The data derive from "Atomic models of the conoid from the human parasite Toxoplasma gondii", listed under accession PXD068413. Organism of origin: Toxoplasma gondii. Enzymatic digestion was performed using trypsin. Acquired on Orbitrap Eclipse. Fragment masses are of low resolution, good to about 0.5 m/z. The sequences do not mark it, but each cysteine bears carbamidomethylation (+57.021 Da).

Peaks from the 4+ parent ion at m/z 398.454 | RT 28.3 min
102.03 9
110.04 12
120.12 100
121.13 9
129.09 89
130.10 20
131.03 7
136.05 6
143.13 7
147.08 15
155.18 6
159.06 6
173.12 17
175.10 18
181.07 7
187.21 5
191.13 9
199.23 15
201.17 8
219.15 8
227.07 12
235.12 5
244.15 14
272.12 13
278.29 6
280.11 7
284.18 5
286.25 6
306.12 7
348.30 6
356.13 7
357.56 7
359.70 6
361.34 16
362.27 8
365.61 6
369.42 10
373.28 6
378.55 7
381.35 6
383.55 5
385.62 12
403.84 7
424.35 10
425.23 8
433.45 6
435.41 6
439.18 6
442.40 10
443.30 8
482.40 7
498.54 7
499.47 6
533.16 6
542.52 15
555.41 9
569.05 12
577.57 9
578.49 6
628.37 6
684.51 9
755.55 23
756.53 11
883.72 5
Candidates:
- ECFASLKAEGHTLK, 99%
Chemical formula: C69H111N19O22S; Intensity explained: 49%; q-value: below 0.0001; Protein match: Uncharacterized protein (TGME49_264040, S8F8E7); Position in protein: 187-200; Taxon: Toxoplasma gondii; Observed mass: 1589.787 Da; Order taken from the database: E1-A4, S5-L6, G10-H11, T12-L13
Fragment assignments:
102.03 9 <a1>
110.04 12 <immonium H>
120.12 100 <immonium F>
121.13 9 <?>
129.09 89 <y1-H2O>
130.10 20 <?>
131.03 7 <?>
136.05 6 <?>
143.13 7 <?>
147.08 15 <y1>
155.18 6 <?>
159.06 6 <?>
173.12 17 <?>
175.10 18 <?>
181.07 7 <?>
187.21 5 <?>
191.13 9 <?>
199.23 15 <?>
201.17 8 <?>
219.15 8 <?>
227.07 12 <?>
235.12 5 <?>
244.15 14 <?>
272.12 13 <b2-H2O>
278.29 6 <?>
280.11 7 <?>
284.18 5 <?>
286.25 6 <?>
306.12 7 <?>
348.30 6 <?>
356.13 7 <?>
357.56 7 <?>
359.70 6 <?>
361.34 16 <y3>
362.27 8 <?>
365.61 6 <?>
369.42 10 <y7-H2O 2+>
373.28 6 <?>
378.55 7 <y7 2+>
381.35 6 <?>
383.55 5 <?>
385.62 12 <?>
403.84 7 <?>
424.35 10 <?>
425.23 8 <?>
433.45 6 <?>
435.41 6 <?>
439.18 6 <?>
442.40 10 <y8 2+>
443.30 8 <?>
482.40 7 <?>
498.54 7 <?>
499.47 6 <?>
533.16 6 <?>
542.52 15 <y10 2+>
555.41 9 <y5>
569.05 12 <y11-H2O 2+>
577.57 9 <?>
578.49 6 <?>
628.37 6 <?>
684.51 9 <y6>
755.55 23 <y7>
756.53 11 <y7 iso1>
883.72 5 <y8>